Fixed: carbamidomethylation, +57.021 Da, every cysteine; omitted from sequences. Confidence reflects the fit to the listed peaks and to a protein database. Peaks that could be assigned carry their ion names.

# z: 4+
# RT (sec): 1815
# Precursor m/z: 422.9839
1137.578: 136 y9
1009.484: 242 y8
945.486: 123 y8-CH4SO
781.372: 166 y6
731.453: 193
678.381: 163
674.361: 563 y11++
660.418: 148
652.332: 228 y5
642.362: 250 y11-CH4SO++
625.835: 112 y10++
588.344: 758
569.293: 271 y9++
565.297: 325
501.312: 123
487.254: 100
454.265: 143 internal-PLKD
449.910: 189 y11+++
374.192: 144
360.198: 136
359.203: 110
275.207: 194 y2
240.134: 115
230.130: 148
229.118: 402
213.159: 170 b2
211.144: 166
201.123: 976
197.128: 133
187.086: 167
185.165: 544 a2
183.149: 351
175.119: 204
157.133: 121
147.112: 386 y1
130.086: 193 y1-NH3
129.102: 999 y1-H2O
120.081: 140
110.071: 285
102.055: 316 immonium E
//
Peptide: IVEPLKDIETM[Oxidation]EKK
P(correct): 99%
Modified residues: oxidation on M11; Molecular formula: C74H129N17O25S; Calculated mass: 1687.9066 Da; Precursor mass error: -0.1 ppm; Explained intensity: 49%; Source protein: Titin (TTN, Q8WZ42); Species: Homo sapiens; Order not shown by the fragments: I1-V2, D7-I8, T10-E12

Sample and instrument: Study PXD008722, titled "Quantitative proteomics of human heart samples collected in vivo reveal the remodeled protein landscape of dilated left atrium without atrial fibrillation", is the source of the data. The origin of the sample is Homo sapiens. Sample details: material: right atrium biopsy; clinical group: mitral valve regurgitation; fraction: 12. Proteins were subjected to digestion with trypsin. Spectra were acquired by HCD fragmentation; the instrument was Q Exactive.